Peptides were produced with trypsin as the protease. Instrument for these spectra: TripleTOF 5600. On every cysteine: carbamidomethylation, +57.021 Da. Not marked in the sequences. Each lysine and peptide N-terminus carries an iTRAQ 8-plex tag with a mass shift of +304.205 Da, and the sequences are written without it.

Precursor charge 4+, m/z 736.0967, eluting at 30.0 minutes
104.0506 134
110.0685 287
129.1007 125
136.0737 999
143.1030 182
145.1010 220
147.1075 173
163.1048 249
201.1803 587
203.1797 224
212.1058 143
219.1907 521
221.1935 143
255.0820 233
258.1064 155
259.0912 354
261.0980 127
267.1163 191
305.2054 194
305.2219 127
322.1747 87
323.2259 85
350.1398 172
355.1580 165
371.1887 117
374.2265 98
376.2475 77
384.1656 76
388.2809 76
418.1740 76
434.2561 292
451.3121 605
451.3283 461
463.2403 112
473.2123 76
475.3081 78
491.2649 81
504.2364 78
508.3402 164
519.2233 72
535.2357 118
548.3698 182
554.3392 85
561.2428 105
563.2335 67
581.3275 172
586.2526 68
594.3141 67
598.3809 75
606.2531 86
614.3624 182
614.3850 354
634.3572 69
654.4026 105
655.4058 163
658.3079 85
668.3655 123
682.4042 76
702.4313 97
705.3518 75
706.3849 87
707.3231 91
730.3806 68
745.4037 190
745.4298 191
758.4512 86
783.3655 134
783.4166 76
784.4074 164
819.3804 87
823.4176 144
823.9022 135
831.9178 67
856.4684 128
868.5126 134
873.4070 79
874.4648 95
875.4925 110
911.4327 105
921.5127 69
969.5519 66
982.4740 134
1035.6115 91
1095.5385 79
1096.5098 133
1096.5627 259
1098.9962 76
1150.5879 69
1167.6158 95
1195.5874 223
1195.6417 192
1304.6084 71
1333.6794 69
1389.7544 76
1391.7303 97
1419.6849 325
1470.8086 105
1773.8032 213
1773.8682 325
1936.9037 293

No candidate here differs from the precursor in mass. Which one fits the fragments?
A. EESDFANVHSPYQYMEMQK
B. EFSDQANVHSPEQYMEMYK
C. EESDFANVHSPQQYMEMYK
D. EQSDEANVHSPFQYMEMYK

Option B, EFSDQANVHSPEQYMEMYK.

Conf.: 0.99
Peak identities: {"immonium Y": 136.0737, "y1": 451.3121, "y2": 614.3850, "b10": 1419.6849, "b14": 1936.9037, "b1": 434.2561, "immonium H": 110.0685, "b8": 1195.5874, "b13": 1773.8032, "y3": 745.4298, "b2": 581.3275, "immonium M": 104.0506, "b6": 982.4740, "b7": 1096.5098, "y4-H2O": 856.4684, "b3": 668.3655, "b5": 911.4327, "y4": 874.4648, "b9-NH3++": 658.3079, "b16++": 1098.9962}